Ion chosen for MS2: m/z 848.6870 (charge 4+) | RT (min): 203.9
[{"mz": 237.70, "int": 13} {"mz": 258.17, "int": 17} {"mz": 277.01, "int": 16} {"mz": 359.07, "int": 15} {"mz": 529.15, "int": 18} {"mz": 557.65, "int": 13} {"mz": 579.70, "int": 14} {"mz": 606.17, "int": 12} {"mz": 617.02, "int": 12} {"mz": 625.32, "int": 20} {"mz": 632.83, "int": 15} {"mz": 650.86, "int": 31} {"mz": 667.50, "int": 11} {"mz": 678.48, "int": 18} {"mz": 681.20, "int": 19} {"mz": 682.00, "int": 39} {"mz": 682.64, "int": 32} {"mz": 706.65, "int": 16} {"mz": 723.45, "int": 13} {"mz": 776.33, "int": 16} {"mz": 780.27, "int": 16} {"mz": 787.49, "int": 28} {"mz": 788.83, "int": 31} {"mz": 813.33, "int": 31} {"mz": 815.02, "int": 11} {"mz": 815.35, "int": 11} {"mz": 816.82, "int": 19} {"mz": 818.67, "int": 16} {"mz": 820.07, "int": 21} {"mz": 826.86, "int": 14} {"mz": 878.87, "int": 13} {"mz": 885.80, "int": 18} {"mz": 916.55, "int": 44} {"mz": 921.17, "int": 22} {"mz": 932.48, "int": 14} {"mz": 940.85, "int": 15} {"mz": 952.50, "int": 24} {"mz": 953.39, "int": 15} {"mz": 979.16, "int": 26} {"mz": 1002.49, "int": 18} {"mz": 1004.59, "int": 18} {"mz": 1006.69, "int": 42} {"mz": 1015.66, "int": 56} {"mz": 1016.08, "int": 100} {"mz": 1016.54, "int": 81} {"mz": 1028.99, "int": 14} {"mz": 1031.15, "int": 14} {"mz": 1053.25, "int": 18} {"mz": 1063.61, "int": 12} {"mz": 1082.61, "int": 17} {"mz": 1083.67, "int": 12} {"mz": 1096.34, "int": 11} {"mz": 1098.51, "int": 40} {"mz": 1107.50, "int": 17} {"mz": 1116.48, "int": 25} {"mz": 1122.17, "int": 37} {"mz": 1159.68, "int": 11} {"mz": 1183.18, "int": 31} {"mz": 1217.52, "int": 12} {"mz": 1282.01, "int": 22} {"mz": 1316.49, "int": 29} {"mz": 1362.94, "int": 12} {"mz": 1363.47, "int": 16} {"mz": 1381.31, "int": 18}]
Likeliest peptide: VFQVAKENN[Deamidated]FALPAVNC[Carbamidomethyl]VGTDSINAVLETAAK (speculative, 30%); or VFQVAKEN[Deamidated]NFALPAVNC[Carbamidomethyl]VGTDSINAVLETAAK (speculative, 30%); or VFQ[Deamidated]VAKENNFALPAVNC[Carbamidomethyl]VGTDSINAVLETAAK (speculative, 20%)
Localization is not certain.
Protein's organism: Escherichia coli
Measured neutral mass: 3390.719 Da
Peak identities, assuming the first:
- 625.32: b11(2+)
- 682.00: b12(2+)
- 916.55: y9 or b8
- 952.50: b17(2+)
- 1002.49: b18(2+)
- 1006.69: y29(3+) or y20-18(2+)
- 1015.66: y20(2+)
- 1098.51: y31(3+)
- 1107.50: y22(2+)
- 1116.48: y11
- 1362.94: b12

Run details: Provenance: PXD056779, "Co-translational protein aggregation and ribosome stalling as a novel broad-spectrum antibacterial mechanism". The biological material was derived from Escherichia coli. Sample conditions: material: cells. The protease used was trypsin. Instrument of acquisition: LTQ Orbitrap Elite. MS2 resolution: low (0.5 m/z tolerance).